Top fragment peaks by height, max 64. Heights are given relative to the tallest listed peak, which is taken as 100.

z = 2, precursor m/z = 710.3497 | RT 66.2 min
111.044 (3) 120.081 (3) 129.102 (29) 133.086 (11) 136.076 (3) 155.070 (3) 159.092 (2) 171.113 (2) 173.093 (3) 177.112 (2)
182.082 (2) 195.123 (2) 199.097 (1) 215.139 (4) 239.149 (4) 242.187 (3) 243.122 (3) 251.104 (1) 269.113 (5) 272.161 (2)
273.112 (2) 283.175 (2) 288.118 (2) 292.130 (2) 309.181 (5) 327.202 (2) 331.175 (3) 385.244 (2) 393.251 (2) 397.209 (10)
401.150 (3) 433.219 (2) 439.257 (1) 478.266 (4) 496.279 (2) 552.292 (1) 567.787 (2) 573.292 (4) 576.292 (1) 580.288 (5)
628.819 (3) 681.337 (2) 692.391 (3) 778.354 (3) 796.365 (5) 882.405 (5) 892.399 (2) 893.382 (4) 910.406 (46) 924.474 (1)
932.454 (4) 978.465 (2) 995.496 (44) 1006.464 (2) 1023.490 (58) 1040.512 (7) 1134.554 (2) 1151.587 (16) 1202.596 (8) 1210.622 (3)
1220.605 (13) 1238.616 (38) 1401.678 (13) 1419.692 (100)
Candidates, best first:
1. REFFESNIKSY - 99%
Molecular formula: C65H94N16O20
Theoretical neutral mass: 1418.6830 Da
Bonds covered: 8 of 10
Stretches of unproven order: R1-E2, E5-S6
Explained peaks: 120.081 immonium F; 136.076 immonium Y; 182.082 y1; 242.187 internal IK; 251.104 y2-H2O; 269.113 y2; 397.209 y3; 433.219 b3; 552.292 a4; 576.292 b9++; 580.288 b4; 778.354 b6-H2O; 796.365 b6; 882.405 a7; 892.399 b7-H2O; 893.382 b7-NH3; 910.406 b7; 995.496 a8; 1006.464 b8-NH3; 1023.490 b8; 1134.554 y9; 1151.587 b9; 1210.622 a10; 1220.605 b10-H2O; 1238.616 b10; 1419.692 precursor

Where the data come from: The sample was sourced from Homo sapiens. The sample: material: primary tumor tissue (sigmoid colon); clinical group: colon adenocarcinoma; extract: HLA class I peptides (W6/32 immunoprecipitation). The analysis was done without digesting the sample with a protease. Spectra were acquired on Orbitrap Ascend.